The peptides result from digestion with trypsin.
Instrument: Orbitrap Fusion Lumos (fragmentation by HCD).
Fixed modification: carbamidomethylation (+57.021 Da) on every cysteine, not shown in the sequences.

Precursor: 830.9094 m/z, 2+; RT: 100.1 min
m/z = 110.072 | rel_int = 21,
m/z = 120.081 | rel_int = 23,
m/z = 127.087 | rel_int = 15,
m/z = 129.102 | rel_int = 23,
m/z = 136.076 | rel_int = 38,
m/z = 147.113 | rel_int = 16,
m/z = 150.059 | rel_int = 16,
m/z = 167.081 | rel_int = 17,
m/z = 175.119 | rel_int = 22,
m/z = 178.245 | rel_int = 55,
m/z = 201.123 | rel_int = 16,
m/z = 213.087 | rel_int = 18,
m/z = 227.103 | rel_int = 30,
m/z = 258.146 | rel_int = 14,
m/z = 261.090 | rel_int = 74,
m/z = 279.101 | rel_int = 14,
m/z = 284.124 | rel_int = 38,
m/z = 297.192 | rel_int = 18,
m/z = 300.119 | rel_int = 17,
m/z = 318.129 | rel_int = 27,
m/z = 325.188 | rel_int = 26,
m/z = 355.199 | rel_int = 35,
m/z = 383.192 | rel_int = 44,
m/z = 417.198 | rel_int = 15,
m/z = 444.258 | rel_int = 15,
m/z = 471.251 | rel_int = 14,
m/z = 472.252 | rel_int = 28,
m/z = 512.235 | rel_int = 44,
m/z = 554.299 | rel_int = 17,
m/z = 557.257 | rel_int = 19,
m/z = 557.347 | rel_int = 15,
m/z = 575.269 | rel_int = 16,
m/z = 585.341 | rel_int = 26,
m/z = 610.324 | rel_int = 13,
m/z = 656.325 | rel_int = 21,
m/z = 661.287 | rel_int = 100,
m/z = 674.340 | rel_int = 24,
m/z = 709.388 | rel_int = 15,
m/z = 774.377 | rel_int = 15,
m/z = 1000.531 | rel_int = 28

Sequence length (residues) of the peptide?
Number of residues: 16.

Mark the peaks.
- 150.06: y1
- 258.15: int VTG
- 261.09: y2-H2O
- 279.10: y2
- 284.12: int PEG
- 300.12: b3-H2O
- 318.13: b3
- 325.19: int NLP
- 383.19: int PEGV
- 417.20: b4
- 512.24: int PEGVE
- 557.26: b6-H2O
- 575.27: b6
- 656.33: b7-H2O
- 661.29: y6
- 674.34: b7
- 774.38: y7
- 1000.53: b10

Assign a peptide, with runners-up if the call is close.
TTDVTGVVNLPEGVEM
Est. probability: 99%

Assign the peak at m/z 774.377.
You are looking at y7 at m/z 774.377, which corresponds to the last 7 residues (LPEGVEM), charge 1+.

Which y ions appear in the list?
y1, y2, y6 and y7.

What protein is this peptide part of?
Elongation factor Tu (tuf, Q2RFP5), residues 341 to 356 (other genes whose proteins hold it: 1).